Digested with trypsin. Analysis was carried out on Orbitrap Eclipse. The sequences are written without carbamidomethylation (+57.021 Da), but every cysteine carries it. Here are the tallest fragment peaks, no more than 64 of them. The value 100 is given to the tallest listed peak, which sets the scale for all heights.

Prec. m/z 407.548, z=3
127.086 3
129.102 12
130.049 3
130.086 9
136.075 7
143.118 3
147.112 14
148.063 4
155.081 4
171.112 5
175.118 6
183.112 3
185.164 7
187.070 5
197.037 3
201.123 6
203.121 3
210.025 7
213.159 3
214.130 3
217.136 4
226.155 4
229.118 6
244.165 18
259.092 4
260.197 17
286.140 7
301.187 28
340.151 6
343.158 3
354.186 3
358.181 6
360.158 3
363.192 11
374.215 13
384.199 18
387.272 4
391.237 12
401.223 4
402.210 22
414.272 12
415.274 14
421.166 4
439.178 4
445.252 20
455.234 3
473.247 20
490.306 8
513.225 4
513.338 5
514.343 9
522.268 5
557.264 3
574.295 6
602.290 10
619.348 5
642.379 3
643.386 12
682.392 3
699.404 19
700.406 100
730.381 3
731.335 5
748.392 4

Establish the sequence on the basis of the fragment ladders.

The neutral mass is 1219.622 Da for the 3+ precursor at m/z 407.548.

y series (read from the C-terminus; start 19.018, water plus a proton):
y1 147.112: +128.094 = K
y2 260.197: +113.085 = L/I
y3 391.237: +131.040 = M
y4 490.306: +99.069 = V
y5 619.348: +129.042 = E
y6 748.392: +129.044 = E
Gap from the last y ion to MH+: 472.24 = residues left unassigned

b-ion ladder, read starting at the N-terminus, from a single proton (1.007):
b2 214.130: +213.123 = maybe G + R, or N + V; order not shown
b4 402.210: +188.080 = maybe G + M, or S + T; order not shown
b5 473.247: +71.037 = A
b6 602.290: +129.043 = E
b7 731.335: +129.045 = E

Together the steps give [213.123][188.080]AEEVMLK, with each open stretch written as its mass. I and L are not distinguished.

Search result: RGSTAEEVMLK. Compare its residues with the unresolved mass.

213.123 = RG (calculated 213.123)
188.080 = ST (calculated 188.080)
Calculated mass 1219.623 Da; observed 1219.622 Da.

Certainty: 99%
What each peak is: y1-H2O (129.10), y1-NH3 (130.09), y1 (147.11), b2 (214.13), y2 (260.20), int EVM (360.16), y3-NH3 (374.22), b4-H2O (384.20), y3 (391.24), b4 (402.21), a5 (445.25), b5-H2O (455.23), b5 (473.25), y4 (490.31), a6 (574.30), b6 (602.29), y5 (619.35), y6-H2O (730.38), b7 (731.34), y6 (748.39)
Probably co-isolated: IGEVIGPK [z=2] - b2 (171.11), y2 (244.17), y3 (301.19), y4 (414.27), y5 (513.34), y6 (642.38), y7 (699.40)